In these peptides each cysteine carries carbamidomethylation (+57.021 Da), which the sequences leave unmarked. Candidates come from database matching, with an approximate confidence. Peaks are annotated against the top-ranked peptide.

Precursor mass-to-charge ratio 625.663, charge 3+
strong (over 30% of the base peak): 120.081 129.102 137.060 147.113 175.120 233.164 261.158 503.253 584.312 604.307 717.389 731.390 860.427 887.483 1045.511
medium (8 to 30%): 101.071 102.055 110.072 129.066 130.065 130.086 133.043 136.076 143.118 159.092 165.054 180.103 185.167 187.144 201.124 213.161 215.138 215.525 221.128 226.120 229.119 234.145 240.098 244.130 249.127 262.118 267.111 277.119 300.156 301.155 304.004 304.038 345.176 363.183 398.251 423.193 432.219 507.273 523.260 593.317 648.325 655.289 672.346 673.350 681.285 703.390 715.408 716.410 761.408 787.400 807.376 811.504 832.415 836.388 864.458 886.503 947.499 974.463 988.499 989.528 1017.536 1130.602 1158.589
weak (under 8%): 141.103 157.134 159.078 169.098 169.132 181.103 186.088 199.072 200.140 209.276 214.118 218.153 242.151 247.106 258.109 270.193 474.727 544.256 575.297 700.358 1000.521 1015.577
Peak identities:
175.120: y1 +R
432.219: y3 +QE
503.253: y4 +A
604.307: y5 +T
717.389: y6 +L
887.483: y8 +GL
270.193: b2 +RI
398.251: b3 +Q
584.312: b5 +GE
731.390: b6 +F
860.427: b7 +E
988.499: b8 +Q
1045.511: b9 +G
523.260: b9^2
1158.589: b10 +L
700.358: y6-17
703.390: a6
1130.602: a10
101.071: Imm-Q
102.055: Imm-E
120.081: Imm-F
Match: RIQGEFEQGLLTAQER - 0.99
Monoisotopic mass: 1873.9646 Da | Cleavages seen: 12 of 15 | Order taken from the database: R1-I2, G4-E5, Q14-E15

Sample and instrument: organism=Helicobacter cinaedi CCUG 18818 = ATCC BAA-847. The sample: strain: ATCC BAA-847. The digest was prepared with trypsin. Instrument | Q Exactive HF.